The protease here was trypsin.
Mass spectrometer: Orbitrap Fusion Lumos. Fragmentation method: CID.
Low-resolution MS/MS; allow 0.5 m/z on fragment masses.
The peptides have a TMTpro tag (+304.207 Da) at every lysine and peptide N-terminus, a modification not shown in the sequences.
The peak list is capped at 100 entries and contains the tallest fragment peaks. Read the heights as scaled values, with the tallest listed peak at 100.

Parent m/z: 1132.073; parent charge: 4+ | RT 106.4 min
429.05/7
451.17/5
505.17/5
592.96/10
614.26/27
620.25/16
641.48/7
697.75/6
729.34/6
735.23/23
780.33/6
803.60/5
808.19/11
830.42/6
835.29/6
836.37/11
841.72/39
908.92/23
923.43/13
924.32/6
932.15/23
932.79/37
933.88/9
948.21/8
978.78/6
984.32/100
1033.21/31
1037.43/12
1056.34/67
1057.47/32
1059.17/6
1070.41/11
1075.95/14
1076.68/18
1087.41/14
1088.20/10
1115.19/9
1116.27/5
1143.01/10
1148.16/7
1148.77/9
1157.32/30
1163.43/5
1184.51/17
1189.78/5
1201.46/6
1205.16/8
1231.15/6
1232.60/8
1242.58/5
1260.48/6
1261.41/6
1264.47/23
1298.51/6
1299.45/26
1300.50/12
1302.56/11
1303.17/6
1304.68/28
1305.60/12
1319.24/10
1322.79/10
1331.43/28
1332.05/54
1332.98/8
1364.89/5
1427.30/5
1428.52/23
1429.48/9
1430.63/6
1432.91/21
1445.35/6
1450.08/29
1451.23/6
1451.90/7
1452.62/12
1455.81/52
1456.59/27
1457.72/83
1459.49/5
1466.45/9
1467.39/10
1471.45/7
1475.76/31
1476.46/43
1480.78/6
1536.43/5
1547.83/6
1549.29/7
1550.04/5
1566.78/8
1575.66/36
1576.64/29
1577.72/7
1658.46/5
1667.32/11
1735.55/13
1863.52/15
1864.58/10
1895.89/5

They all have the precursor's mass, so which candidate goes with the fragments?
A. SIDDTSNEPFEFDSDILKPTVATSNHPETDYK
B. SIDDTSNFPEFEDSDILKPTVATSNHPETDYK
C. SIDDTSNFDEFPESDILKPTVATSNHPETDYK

C fits best. Matched b and y ion counts: 36 for A, 36 for B and 45 for C.

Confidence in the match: confident
Identified fragments: 451.17: y1, 505.17: b2, 614.26: y2, 620.25: b3, 697.75: y9^2, 729.34: y3, 735.23: b4, 830.42: y4, 836.37: b5, 841.72: y17^3, 908.92: y19^3, 923.43: b6, 924.32: b6+i, 932.79: y14^2, 984.32: y21^3, 1033.21: y22^3, 1037.43: b7, 1056.34: y6, 1057.47: y6+i, 1148.77: y15^2, 1157.32: b26^3, 1184.51: b8, 1205.16: y16^2, 1264.47: y28^3, 1299.45: b9, 1300.50: b9+i, 1302.56: y29^3, 1304.68: b30^3, 1319.24: y18^2, 1322.79: b18-H2O^2, 1332.05: b18^2, 1427.30: y20^2, 1428.52: b10, 1429.48: b10+i, 1475.76: y21^2, 1549.29: y22^2, 1566.78: y11 or b23^2, 1575.66: b11, 1576.64: b11+i, 1667.32: b25^2, 1735.55: b26^2, 1895.89: y28^2